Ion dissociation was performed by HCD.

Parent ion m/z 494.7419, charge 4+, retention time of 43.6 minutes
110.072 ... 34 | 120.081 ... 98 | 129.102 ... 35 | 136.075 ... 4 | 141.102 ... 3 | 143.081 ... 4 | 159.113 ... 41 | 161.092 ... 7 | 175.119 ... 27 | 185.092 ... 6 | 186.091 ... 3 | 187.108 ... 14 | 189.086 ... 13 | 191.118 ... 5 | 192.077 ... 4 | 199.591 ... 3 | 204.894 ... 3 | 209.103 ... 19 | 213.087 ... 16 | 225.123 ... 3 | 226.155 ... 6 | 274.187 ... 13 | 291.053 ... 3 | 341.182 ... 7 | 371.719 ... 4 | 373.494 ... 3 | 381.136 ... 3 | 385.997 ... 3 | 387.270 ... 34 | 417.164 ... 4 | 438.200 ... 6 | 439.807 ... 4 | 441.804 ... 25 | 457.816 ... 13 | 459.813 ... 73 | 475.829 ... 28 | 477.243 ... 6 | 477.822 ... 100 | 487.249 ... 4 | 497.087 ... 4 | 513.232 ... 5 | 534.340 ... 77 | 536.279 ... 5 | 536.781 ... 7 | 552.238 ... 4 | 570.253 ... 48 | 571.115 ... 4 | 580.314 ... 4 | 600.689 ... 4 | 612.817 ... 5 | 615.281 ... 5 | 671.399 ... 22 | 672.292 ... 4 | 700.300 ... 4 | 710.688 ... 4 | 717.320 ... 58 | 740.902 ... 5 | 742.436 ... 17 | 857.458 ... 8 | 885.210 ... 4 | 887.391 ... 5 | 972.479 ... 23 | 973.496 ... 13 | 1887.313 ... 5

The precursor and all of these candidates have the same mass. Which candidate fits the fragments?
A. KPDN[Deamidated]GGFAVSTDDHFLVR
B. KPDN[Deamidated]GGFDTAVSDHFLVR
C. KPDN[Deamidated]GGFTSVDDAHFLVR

Candidate C. A count of matched b and y ions gives 10 for A, 10 for B and 15 for C.

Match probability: 0.99
Identified fragments: 110.072 [Imm-H] | 120.081 [Imm-F] | 159.113 [SV-CO internal] | 161.092 [TS-CO internal] | 175.119 [y_1] | 185.092 [PD-CO internal] | 187.108 [SV internal] | 189.086 [TS internal] | 209.103 [AH internal] | 213.087 [PD internal] | 226.155 [b_2] | 274.187 [y_2] | 341.182 [b_3] | 371.719 [y_6 2+] | 387.270 [y_3] | 417.164 [SVDD internal] | 438.200 [b_4-H2O] | 513.232 [b_5] | 534.340 [y_4] | 536.279 [y_9 2+] | 536.781 [y_9 2+ M+1] | 552.238 [b_6-H2O] | 570.253 [b_6] | 671.399 [y_5] | 700.300 [b_7-NH3] | 717.320 [b_7] | 742.436 [y_6] | 857.458 [y_7] | 887.391 [b_9-H2O] | 972.479 [y_8]